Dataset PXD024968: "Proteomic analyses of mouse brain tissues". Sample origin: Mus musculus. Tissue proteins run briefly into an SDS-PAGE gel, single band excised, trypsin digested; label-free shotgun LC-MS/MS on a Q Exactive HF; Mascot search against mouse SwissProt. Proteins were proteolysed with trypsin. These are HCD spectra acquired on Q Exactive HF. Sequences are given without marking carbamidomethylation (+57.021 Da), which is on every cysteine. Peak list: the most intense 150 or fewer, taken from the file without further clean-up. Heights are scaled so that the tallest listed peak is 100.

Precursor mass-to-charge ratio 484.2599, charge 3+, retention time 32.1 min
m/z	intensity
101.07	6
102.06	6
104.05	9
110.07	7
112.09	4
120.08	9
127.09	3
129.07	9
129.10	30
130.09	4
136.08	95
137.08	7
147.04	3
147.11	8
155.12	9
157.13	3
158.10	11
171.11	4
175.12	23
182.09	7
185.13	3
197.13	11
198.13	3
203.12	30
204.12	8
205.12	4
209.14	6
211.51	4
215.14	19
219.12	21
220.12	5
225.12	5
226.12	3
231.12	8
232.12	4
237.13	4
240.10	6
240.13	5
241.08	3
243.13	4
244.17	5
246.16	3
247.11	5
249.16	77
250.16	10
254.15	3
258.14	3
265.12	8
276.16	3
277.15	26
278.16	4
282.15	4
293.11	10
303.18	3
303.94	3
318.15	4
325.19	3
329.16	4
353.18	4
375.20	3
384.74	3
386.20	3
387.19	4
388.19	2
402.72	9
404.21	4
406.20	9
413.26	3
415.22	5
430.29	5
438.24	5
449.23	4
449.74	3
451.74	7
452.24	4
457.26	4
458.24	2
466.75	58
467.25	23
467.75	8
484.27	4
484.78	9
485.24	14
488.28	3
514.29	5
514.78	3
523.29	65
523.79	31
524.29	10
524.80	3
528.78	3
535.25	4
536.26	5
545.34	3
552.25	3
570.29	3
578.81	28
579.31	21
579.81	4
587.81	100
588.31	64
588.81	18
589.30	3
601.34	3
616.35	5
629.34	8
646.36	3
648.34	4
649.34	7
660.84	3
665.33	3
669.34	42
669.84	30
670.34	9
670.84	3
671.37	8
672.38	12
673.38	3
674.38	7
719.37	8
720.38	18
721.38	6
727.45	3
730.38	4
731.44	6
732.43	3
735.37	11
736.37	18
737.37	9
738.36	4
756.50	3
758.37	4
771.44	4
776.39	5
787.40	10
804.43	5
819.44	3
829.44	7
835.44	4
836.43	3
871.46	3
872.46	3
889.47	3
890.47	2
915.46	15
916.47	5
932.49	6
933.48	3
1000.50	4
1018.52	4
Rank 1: LYEIGAGTSEVRR, 99%
Matched intensity: 61%
Bond coverage: 9 of 12
From protein: Isovaleryl-CoA dehydrogenase, mitochondrial (Ivd, Q9JHI5)
Location: 400-412
Organism: Mus musculus
Precursor neutral mass: 1449.758 Da
Stretches of unproven order: G7-T8, S9-E10, V11-R12
Fragment ions:
  175.12 y1
  430.29 y3
  646.36 y5
  804.43 y7
  402.72 y7++
  438.24 y8++
  932.49 y9
  466.75 y9++
  523.29 y10++
  587.81 y11++
  669.34 y12++
  277.15 b2
  406.20 b3
  413.26 y3-NH3
  730.38 y6-NH3
  915.46 y9-NH3
  458.24 y9-NH3++
  514.29 y10-H2O++
  578.81 y11-H2O++
  660.84 y12-NH3++
  388.19 b3-H2O
  787.40 b8-H2O
  249.16 a2
  101.07 int(GA-CO)
  129.07 int(GA)
  171.11 int(IG)
  215.14 int(EI-CO)
  225.12 int(EI-H2O)
  243.13 int(EI)
  265.12 int(YE-CO)
  293.11 int(YE)
  102.06 immonium E
  112.09 immonium R-NH3
  136.08 immonium Y
  137.08 immonium Y 13C
  250.16 a2 13C
  278.16 b2 13C
  467.25 y9++ 13C
  523.79 y10++ 13C
  524.29 y10++ 13C2
  524.80 y10++ 13C3
  579.31 y11-H2O++ 13C
  579.81 y11-H2O++ 13C2
  588.31 y11++ 13C
  588.81 y11++ 13C2
  669.84 y12++ 13C
  670.34 y12++ 13C2
  670.84 y12++ 13C3
  916.47 y9-NH3 13C
  933.48 y9 13C
Likely interfering peptide: M[+15.9949]VALMQEK (2+), giving y1 147.11, b2 247.11, y2 276.16, b3 318.15, y3 404.21, y4 535.25, y5 648.34, y6 719.37